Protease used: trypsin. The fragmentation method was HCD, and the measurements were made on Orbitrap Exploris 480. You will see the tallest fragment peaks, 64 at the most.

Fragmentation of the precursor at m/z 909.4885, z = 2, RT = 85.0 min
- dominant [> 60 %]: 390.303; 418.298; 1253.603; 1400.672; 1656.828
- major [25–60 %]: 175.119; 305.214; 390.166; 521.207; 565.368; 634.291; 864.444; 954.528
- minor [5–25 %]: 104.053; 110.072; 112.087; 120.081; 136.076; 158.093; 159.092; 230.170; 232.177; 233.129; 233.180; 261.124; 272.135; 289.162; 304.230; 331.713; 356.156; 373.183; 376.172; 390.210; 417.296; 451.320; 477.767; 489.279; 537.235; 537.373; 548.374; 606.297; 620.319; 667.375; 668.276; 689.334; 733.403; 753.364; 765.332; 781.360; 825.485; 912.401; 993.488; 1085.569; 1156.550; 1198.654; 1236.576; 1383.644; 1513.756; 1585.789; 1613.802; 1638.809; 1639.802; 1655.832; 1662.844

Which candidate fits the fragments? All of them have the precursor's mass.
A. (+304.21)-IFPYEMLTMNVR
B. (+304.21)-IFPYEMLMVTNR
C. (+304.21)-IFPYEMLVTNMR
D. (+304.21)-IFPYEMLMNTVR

Pick B, (+304.21)-IFPYEMLMVTNR.

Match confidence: confident
Peak labels:
175.12  y1
289.16  y2
390.21  y3
489.28  y4
620.32  y5
733.40  y6
864.44  y7
993.49  y8
1156.55  y9
1253.60  y10
1400.67  y11
418.30  b1
565.37  b2
825.49  b4
954.53  b5
1085.57  b6
1198.65  b7
158.09  y1-NH3
272.14  y2-NH3
373.18  y3-NH3
1236.58  y10-NH3
1383.64  y11-NH3
390.30  a1
537.37  a2
233.13  internal PY-CO
261.12  internal PY
376.17  internal MLM
390.17  internal PYE
521.21  internal PYEM
537.24  internal FPYE
634.29  internal PYEML
765.33  internal PYEMLM
104.05  M immonium
112.09  R-NH3 immonium
120.08  F immonium
136.08  Y immonium
305.21  tag ion